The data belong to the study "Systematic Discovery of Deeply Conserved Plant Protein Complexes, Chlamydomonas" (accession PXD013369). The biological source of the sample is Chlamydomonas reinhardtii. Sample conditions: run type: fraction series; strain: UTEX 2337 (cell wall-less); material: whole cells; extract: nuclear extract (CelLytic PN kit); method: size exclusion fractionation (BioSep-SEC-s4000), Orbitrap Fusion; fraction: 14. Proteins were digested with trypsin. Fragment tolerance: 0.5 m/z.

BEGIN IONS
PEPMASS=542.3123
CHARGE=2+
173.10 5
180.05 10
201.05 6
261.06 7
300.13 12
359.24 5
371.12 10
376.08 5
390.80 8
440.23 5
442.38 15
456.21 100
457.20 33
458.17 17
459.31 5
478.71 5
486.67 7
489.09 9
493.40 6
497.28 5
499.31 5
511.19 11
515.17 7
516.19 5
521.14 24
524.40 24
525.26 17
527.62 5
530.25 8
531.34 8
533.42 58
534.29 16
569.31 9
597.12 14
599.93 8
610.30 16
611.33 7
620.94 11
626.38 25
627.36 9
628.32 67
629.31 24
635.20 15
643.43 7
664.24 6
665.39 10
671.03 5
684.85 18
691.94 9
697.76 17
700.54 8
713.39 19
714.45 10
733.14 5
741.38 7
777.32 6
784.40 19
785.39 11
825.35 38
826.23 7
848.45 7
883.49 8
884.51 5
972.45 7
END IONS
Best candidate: AEAVSPAALVR
Posterior probability: 95%
Competing matches: n/a
Modifications: none; Formula: C47H82N14O15; Source protein: Protein kinase domain-containing protein (CHLRE_01g008650v5, A0A2K3E591); Position in protein: 2054-2064; Organism: Chlamydomonas reinhardtii; Precursor neutral mass: 1082.610 Da
Fragment matches:
713.39 y7
883.49 y9
442.38 y9 2+
201.05 b2
371.12 b4
173.10 a2
626.38 y6 or b7
533.42 precursor-H2O 2+
714.45 y7 iso1
884.51 y9 iso1